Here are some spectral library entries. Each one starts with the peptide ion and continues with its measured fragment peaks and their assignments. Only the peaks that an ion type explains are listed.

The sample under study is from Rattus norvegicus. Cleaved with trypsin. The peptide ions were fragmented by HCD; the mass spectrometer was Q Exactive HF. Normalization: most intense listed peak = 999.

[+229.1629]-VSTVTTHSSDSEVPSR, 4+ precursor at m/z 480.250
102.06 162 Imm-E
110.07 430 Imm-H
112.09 54 Imm-R-NH3
158.09 76 y1-NH3
175.12 473 y1
180.11 221 y3²⁺
230.17 302 intact tag
245.13 42 y2-NH3
262.15 149 y2
341.19 66 y3-H2O
342.18 62 y3-NH3
359.20 999 y3
458.28 145 y4
478.28 76 b7²⁺
517.32 87 b3
521.79 120 b8²⁺
556.30 63 b9-H2O²⁺
613.82 53 b10-H2O²⁺
616.39 54 b4
622.82 283 b10²⁺
666.33 177 b11²⁺
721.86 200 b12-H2O²⁺
730.86 208 b12²⁺
800.47 65 b6-H2O
818.48 132 b6
Reliability: 0.99

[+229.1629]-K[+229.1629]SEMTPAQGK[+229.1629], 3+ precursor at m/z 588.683
230.17 699 intact tag
365.23 356 y5²⁺
376.28 963 y1
402.26 395 b3²⁺
433.30 762 y2
467.78 299 b4²⁺
518.30 848 b5²⁺
561.36 489 y3
602.35 202 b7²⁺
632.39 290 y4
729.45 999 y5
1035.60 337 b5
Reliability: 0.99

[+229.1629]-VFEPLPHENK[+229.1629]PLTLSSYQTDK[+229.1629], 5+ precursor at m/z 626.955
101.07 159 Imm-Q
120.08 63 Imm-F
136.08 999 Imm-Y
230.17 252 intact tag
235.12 59 internal PH
292.13 81 internal YQ
329.24 60 b1
351.70 134 y4-H2O²⁺
376.28 584 y1
476.31 48 b2
491.30 434 y2
525.31 67 b7²⁺
550.65 176 b10³⁺
592.35 667 y3
605.35 326 b3
620.70 148 b12³⁺
654.38 210 b13³⁺
692.08 100 b14³⁺
702.40 150 b4
703.39 179 y4-NH3
720.41 115 y4
721.09 125 b15³⁺
750.10 123 b16³⁺
787.49 55 a5
815.49 305 b5
825.48 93 b10²⁺
Reliability: 0.99

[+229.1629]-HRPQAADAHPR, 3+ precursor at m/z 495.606
110.07 999 Imm-H
112.09 103 Imm-R-NH3
157.11 42 y1-H2O
158.09 72 y1-NH3
175.12 246 y1
230.17 131 intact tag
255.15 185 y2-NH3
262.17 57 b2²⁺
272.17 181 y2
367.23 48 b1
463.24 64 y4-NH3
480.27 329 y4
489.93 80 parent-NH3³⁺
503.28 308 b7²⁺
506.30 76 b2-NH3
538.79 65 b8²⁺
595.30 55 y5
607.32 125 b9²⁺
666.34 120 y6
737.37 80 y7
962.47 92 y9
1005.53 38 b7
1076.58 58 b8
Reliability: 0.99